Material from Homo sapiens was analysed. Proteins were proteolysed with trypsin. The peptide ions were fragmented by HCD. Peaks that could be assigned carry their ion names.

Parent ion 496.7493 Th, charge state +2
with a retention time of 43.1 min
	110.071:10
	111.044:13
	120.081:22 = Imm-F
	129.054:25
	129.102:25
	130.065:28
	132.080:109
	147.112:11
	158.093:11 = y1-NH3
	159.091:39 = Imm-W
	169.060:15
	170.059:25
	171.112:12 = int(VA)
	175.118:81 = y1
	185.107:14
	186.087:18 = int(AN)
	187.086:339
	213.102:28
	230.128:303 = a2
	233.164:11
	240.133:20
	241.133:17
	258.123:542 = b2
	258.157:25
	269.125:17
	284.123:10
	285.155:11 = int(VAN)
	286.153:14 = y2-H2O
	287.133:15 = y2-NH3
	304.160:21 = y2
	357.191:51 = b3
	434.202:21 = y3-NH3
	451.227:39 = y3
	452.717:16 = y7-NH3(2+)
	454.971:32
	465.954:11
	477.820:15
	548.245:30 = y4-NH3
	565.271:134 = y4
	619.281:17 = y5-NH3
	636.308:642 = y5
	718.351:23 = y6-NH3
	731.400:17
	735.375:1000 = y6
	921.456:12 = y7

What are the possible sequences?
AWVANFER (prob. 99%)

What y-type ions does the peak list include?
y1, y2, y3, y4, y5, y6 and y7.

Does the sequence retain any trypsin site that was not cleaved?
It has none.

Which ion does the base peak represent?
Peak at m/z 735.375, assigned y6: the last 6 residues (VANFER), charge 1+.

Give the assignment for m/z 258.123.
Ion b2 is the peak at m/z 258.123: the first 2 residues (AW), charge 1+.